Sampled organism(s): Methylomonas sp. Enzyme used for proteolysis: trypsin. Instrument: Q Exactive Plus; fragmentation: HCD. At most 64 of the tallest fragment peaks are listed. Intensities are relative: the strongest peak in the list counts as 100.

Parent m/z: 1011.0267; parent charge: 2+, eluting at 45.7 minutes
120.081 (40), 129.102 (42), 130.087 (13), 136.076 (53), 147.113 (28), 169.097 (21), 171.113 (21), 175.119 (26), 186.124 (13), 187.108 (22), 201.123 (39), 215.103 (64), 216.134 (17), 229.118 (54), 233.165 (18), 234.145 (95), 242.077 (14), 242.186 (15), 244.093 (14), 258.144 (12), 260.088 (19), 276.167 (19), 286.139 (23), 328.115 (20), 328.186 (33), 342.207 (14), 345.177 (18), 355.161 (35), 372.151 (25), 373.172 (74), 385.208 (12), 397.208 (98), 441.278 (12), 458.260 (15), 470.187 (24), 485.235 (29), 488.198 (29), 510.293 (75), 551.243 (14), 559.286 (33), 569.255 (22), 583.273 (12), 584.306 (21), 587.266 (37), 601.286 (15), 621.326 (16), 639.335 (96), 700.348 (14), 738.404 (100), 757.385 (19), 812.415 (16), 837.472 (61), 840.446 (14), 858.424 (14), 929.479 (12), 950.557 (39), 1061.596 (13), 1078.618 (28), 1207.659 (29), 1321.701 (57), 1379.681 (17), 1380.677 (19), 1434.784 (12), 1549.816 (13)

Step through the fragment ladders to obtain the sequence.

The precursor, m/z 1011.0267 with charge state 2+, has neutral mass 2020.039 Da.

y series, reading in from the C-terminus, initial value water plus a proton (19.018):
y1 147.113: +128.095 = K
y2 234.145: +87.032 = S
y3 397.208: +163.063 = Y
y4 510.293: +113.085 = L/I
y5 639.335: +129.042 = E
y6 738.404: +99.069 = V
y7 837.472: +99.068 = V
y8 950.557: +113.085 = L/I
y9 1078.618: +128.061 = Q
y10 1207.659: +129.041 = E
y11 1321.701: +114.042 = N
y12 1434.784: +113.083 = L/I
y13 1549.816: +115.032 = D
How far from the last y ion to MH+? 471.23 = an unassigned stretch

From a start of one proton (1.007), the b ions read from the N-terminal end:
b2 215.103: +214.096 = possibly D + V (order not shown)
b3 328.186: +113.083 = L/I
b4 385.208: +57.022 = G
b6 587.266: +202.058 = possibly A + M, or D + S (order not shown)
b7 700.348: +113.082 = L/I

Across the two ladders, b 385.208 to the complement of y 1549.816: 87.03 = S

Putting the steps together: <gap 214.096>LGSDLNEQLVVELYSK. This is not a full sequence. L is written for L/I.

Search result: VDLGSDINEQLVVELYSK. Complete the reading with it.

214.096 = VD (calculated 214.095)
The whole peptide comes to 2020.036 Da, against 2020.039 measured.

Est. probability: 0.99
Peak assignments:
y6 738.40
y3 397.21
y5 639.34
y2 234.15
y4 510.29
DLGS internal 373.17
b2 215.10
y7 837.47
y11 1321.70
DL internal 229.12
Imm-Y 136.08
y1-H2O 129.10
y8 950.56
DL-CO internal 201.12
b6 587.27
b3 328.19
y10 1207.66
INEQ internal 485.24
y1 147.11
y9 1078.62
NEQ internal 372.15
DLG internal 286.14
a2 187.11
b6-H2O 569.26
LG internal 171.11
GSD internal 260.09
y2-H2O 216.13
y5-H2O 621.33
b7 700.35
GSD-H2O internal 242.08
NE internal 244.09
y1-NH3 130.09
y13 1549.82
y9-NH3 1061.60
y12 1434.78
b4 385.21
LGS internal 258.14